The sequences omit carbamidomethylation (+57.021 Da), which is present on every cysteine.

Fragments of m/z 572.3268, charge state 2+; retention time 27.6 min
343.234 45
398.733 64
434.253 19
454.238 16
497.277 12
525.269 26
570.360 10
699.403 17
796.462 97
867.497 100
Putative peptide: YIAPEQVPVK
Probability correct: 0.99
PTMs: none
Monoisotopic mass: 1142.6336 Da
Explained intensity: 87%
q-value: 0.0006
Peak annotations: y3 343.234 | y7^2+ 398.733 | y8^2+ 434.253 | y5 570.360 | y6 699.403 | y7 796.462 | y8 867.497

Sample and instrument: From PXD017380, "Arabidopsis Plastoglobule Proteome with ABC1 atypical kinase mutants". The sample under study is from Arabidopsis thaliana. Protease: trypsin. Analysis was carried out on Q Exactive.